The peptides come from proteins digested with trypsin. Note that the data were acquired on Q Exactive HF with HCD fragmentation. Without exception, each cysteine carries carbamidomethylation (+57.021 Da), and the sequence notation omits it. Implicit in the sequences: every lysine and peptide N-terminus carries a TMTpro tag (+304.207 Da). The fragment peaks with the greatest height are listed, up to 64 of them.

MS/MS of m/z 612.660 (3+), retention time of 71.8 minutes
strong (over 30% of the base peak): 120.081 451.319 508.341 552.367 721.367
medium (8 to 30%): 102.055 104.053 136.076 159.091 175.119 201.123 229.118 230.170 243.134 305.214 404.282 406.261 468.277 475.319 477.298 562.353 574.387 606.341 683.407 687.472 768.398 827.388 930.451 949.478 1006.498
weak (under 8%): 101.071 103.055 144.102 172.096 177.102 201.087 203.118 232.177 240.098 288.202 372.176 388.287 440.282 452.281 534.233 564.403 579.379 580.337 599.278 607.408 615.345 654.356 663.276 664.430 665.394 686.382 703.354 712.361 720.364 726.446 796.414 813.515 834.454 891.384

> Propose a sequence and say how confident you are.
TAEDLDGFMTK (99%)

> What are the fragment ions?
451.319 -> y1, 552.367 -> y2, 683.407 -> y3, 406.261 -> b1, 477.298 -> b2, 606.341 -> b3, 721.367 -> b4, 834.454 -> b5, 949.478 -> b6, 1006.498 -> b7, 665.394 -> y3-H2O, 703.354 -> b4-H2O, 201.087 -> int. AE, 201.123 -> int. DL-CO, 229.118 -> int. DL, 102.055 -> imm. E, 104.053 -> imm. M, 120.081 -> imm. F, 305.214 -> whole tag

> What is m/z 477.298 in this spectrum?
Assignment for m/z 477.298: b2, i.e. the first 2 residues (TA), charge 1+.

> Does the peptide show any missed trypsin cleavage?
Zero missed sites.

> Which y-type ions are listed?
y1, y2 and y3.